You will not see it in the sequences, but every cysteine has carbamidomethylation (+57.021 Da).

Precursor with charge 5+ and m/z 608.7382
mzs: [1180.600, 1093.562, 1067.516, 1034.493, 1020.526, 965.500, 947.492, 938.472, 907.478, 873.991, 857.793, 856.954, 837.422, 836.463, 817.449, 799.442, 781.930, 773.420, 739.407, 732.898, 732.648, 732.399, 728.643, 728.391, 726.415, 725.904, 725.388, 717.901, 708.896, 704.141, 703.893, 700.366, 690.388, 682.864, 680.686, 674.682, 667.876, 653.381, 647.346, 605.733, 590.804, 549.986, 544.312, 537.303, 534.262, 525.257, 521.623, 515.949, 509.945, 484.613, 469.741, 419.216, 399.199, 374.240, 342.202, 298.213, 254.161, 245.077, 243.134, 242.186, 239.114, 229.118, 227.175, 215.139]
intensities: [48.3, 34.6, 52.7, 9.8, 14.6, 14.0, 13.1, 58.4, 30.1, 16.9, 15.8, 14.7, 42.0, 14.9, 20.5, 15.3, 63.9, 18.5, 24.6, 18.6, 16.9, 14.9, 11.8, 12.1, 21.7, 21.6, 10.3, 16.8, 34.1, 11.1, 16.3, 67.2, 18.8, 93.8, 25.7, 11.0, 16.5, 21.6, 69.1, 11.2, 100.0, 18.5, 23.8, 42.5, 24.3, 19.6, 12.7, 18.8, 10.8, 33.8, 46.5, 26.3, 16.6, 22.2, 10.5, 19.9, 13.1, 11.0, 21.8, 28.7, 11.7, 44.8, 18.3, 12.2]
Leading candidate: LDLKPRPLKEDEQIAILETHYYGGIK
Conf.: 99%
Mods: none
Formula: C139H223N35O41
Share of listed intensity explained: 67%
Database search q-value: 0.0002
Protein: M18 family aminopeptidase (lap, B5Y7J5)
Position in protein: 103-128
Taxon: Coprothermobacter proteolyticus
Precursor neutral mass: 3038.655 Da
Order taken from the database: L1-D2, K4-D11, G23-K26
Ion assignments:
  215.139 int. LE-28
  227.175 int. IL
  229.118 b2
  239.114 int. TH
  242.186 y2-18
  243.134 int. LE
  245.077 int. ED
  254.161 int. PR
  298.213 int. IAI
  342.202 b3
  374.240 y4
  419.216 y7^2+
  469.741 y8^2+
  521.623 b13^3+
  525.257 y9-18^2+
  534.262 y9^2+
  537.303 y5
  590.804 y10^2+
  647.346 y11^2+
  653.381 b11^2+
  682.864 y12^2+
  700.366 y6
  708.896 b12-18^2+
  717.901 b12^2+
  739.407 y13^2+
  773.420 b13-17^2+
  781.930 b13^2+
  837.422 y7
  873.991 b15^2+
  938.472 y8
  1067.516 y9
  1180.600 y10

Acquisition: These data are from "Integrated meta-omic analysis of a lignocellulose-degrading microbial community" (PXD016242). Recorded for this sample: organism: SEM1b microbial consortium (Ruminiclostridium thermocellum, Coprothermobacter proteolyticus, Methanothermobacter thermautotrophicus and others); material: cells from culture; medium: spruce cellulose medium; time: 23 h. The digestion used trypsin. Data were collected with HCD fragmentation on Q Exactive.